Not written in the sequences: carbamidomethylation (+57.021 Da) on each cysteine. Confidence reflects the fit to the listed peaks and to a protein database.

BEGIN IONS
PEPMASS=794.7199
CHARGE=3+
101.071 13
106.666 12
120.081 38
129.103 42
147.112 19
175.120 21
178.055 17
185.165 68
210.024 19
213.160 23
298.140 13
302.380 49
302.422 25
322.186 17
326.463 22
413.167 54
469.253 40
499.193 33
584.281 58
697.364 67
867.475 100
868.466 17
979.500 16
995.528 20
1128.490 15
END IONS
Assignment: LVGSEETPAEDASTQGLIDFFR
Chance of being right: 90%
Monoisotopic mass: 2381.1387 Da | Error: -0.3 ppm | Cleavages seen: 9 of 21
Peaks accounted for: 175.120 y1, 322.186 y2, 469.253 y3, 584.281 y4, 697.364 y5, 867.475 y7, 995.528 y8, 213.160 b2, 1128.490 b11, 185.165 a2, 298.140 internal-PAE, 413.167 internal-PAED, 101.071 immonium Q, 120.081 immonium F

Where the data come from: Protease for the digest: trypsin. Which instrument? Orbitrap Fusion. The peak lists were processed by MaxQuant, which moves fragments of known charge to their 1+ m/z.